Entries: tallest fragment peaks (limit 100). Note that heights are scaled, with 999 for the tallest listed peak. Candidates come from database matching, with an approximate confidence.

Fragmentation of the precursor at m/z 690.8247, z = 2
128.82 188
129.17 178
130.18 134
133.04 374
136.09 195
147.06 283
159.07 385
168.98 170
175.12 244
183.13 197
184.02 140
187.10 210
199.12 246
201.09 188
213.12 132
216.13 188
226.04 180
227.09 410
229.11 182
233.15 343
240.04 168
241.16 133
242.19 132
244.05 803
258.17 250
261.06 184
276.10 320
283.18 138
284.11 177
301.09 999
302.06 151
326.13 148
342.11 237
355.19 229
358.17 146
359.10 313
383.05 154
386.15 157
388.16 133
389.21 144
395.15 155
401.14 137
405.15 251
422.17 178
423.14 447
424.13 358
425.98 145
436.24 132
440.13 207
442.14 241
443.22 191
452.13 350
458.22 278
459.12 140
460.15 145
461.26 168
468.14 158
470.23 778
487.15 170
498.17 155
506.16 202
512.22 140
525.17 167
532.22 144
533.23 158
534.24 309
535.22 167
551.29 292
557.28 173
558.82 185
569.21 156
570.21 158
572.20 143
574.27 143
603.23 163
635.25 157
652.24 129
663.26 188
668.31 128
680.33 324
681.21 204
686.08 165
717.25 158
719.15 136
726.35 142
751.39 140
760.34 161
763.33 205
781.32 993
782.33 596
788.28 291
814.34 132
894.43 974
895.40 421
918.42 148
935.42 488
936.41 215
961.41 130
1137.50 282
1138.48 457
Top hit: DQGWITEQFEK
Match confidence: secure
Molecular formula: C62H89N15O21
Monoisotopic mass: 1379.6357 Da
Mass error: -0.6 ppm
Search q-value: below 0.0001
Species: Trichodesmium erythraeum
Order not fixed by the main ion series: D1-Q2
Peak identities:
y1 147.06
y2 276.10
y3 423.14
y4 551.29
y5 680.33
y6 781.32
y7 894.43
y9 1137.50
y9^2+ 569.21
b2 244.05
b3 301.09
b4 487.15
y3-H2O 405.15
y4-H2O 533.23
y4-NH3 534.24
y5-NH3 663.26
y6-H2O 763.33
b2-H2O 226.04
b2-NH3 227.09
b3-NH3 284.11
a2 216.13
immonium W 159.07
y6 13C 782.33
y7 13C 895.40

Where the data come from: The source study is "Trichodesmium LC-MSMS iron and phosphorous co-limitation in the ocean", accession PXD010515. Organism(s): Trichodesmium erythraeum IMS101. Proteins were digested with trypsin. Mass spectrometer: Orbitrap Fusion. Fragment tolerance: 0.5 m/z.